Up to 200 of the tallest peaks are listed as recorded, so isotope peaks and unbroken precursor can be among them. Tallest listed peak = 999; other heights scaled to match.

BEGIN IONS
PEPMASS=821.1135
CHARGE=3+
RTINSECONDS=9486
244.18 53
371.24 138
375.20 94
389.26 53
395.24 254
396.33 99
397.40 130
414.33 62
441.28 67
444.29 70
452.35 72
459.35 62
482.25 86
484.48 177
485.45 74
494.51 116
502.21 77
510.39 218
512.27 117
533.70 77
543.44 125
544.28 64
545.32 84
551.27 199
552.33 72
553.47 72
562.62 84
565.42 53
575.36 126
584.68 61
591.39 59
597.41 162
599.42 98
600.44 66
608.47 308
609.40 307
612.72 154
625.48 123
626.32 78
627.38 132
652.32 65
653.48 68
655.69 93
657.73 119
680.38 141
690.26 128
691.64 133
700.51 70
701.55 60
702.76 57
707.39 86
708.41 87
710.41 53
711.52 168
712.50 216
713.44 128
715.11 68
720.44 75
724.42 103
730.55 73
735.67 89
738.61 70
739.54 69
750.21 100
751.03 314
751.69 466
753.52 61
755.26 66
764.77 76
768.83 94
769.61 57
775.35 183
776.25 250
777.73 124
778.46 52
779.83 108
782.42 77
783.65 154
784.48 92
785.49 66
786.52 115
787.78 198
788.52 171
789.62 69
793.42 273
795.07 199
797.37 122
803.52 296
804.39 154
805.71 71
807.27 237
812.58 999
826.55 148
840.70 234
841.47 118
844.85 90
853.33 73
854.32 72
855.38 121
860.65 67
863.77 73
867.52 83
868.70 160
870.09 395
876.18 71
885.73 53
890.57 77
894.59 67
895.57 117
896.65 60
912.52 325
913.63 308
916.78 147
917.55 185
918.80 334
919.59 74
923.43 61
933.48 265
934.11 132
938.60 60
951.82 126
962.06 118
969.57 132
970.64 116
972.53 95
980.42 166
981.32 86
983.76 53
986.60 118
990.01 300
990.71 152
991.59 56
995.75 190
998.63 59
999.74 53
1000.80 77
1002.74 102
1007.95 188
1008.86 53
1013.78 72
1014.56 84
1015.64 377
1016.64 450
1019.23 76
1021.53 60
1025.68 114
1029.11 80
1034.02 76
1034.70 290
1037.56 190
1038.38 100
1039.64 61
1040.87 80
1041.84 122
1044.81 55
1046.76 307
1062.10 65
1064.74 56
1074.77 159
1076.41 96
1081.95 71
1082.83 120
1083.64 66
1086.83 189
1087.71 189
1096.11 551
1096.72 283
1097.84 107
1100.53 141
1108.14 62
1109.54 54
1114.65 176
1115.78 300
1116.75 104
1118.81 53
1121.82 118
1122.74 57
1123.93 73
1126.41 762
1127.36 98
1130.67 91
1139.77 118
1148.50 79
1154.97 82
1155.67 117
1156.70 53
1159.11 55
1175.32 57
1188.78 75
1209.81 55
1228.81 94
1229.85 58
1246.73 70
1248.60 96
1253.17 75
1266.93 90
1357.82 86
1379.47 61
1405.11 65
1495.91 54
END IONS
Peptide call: (cam)-DVVLLDVTPLSLGIETMGGVFTK
Estimated probability: 75%
Other possibilities: another sequence or form [25%]
Ion assignments: y(3) at 395.24, y(4) at 494.51, y(5) at 551.27, y(6) at 608.47, y(9) at 969.57, y(11) at 1139.77, y(19)++ at 990.01, y(21)++ at 1096.11, b(3) at 371.24, b(4) at 484.48, b(5) at 597.41, b(6) at 712.50, b(8) at 912.52, b(11) at 1209.81, b(8)-H2O at 894.59, b(17)-H2O++ at 918.80, a(2) at 244.18, y(5) iso1 at 552.33, b(6) iso1 at 713.44

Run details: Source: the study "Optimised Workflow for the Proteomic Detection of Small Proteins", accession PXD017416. Organism of origin: Bacillus subtilis subsp. subtilis str. 168. Recorded for this sample: strain: 168 trp+; material: cells; extract: trypsin digest; method: LTQ Orbitrap Elite, CID. The enzyme used for digestion was trypsin. Fragmentation was carried out by CID. Fragment masses are of low resolution, good to about 0.5 m/z.